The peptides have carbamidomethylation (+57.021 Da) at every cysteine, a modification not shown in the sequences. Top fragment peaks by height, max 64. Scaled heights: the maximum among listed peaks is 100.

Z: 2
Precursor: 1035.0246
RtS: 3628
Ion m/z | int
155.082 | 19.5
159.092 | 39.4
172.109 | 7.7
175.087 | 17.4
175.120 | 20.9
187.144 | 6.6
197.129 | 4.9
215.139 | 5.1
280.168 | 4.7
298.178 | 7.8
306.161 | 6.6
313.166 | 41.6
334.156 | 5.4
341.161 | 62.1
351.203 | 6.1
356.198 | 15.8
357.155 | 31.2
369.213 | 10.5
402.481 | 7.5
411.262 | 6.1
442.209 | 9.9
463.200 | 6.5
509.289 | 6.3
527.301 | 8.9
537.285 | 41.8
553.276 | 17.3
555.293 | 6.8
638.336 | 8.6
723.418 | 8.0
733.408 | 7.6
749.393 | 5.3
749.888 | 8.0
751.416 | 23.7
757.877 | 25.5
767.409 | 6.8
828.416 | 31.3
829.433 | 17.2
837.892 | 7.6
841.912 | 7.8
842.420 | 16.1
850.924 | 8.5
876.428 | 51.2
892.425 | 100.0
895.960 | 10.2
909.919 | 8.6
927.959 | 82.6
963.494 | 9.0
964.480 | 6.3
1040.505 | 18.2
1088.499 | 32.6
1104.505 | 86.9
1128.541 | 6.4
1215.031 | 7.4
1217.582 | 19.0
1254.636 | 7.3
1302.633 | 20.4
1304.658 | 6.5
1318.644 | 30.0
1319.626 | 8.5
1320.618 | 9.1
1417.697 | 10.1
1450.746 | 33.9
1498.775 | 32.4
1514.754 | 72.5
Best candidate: TLPGWPVTLPDPGM(ox)SLTDR [99%]
Chemical formula: C92H145N23O29S | Precursor mass error: +2.3 ppm | Intensity explained: 62% | Bond coverage: 9 of 18 | From protein: Interferon regulatory factor 3 (IRF3, Q14653) | Protein positions: 237-255
Explained peaks: internal-PG 155.082, imm. W 159.092, y1+ 175.120, a2+ 187.144, b2-H2O+ 197.129, b2+ 215.139, internal-PVT-H2O 280.168, internal-PVT 298.178, internal-PGW 341.161, b4-H2O+ 351.203, b4+ 369.213, internal-PVTL 411.262, a5+ 527.301, b5-H2O+ 537.285, b5+ 555.293, internal-PGWPVT 638.336, a7+ 723.418, b7-H2O+ 733.408, b7+ 751.416, y14++ 757.877, y15-H2O++ 841.912, y15-NH3++ 842.420, y15++ 850.924, y8+ 892.425, y17-CH4SO++ 895.960, y17++ 927.959, y10-CH4SO+ 1040.505, y10+ 1104.505, y11+ 1217.582, y12-CH4SO+ 1254.636, y12+ 1318.644, y13+ 1417.697, y14+ 1514.754

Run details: Species of origin: Homo sapiens. Digestion was done with trypsin. Which fragmentation method? HCD.